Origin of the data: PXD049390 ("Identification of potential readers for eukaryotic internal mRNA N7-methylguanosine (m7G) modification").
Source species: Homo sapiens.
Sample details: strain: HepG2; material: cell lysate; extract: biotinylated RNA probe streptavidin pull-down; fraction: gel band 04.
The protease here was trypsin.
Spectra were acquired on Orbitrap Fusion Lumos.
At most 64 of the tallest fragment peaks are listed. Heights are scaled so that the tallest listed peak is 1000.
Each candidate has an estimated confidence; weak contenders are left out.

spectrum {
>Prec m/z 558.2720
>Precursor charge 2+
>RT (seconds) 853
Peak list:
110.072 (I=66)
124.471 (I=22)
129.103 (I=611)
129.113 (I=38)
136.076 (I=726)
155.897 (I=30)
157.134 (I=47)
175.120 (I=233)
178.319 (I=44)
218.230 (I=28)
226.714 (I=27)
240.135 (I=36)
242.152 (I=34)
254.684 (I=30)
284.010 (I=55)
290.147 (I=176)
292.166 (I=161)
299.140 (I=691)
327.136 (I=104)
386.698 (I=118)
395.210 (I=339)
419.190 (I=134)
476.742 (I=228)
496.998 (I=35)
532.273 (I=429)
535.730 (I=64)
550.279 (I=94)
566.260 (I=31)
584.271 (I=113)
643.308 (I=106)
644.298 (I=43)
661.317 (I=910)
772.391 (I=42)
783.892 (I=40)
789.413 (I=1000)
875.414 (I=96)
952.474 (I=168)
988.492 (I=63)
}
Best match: YYKEIEDR
Conf.: 0.99
PTMs: none
Theoretical neutral mass: 1114.5295 Da
Error: -0.0 ppm
Backbone bonds with an ion: 7 of 7
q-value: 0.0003
Protein match: Something about silencing protein 10 (UTP3, Q9NQZ2)
Protein positions: 378-385
Residues the ladder does not order: none
Assigned peaks:
mz,ion
789.413,y6
661.317,y5
136.076,immonium Y
299.140,a2
532.273,y4
395.210,y6²⁺
175.120,y1
476.742,y7²⁺
290.147,y2
952.474,y7
292.166,int YK
419.190,y3
386.698,y6-NH3²⁺
584.271,b4
643.308,y5-H2O
327.136,b2
772.391,y6-NH3
129.113,immonium R
566.260,b4-H2O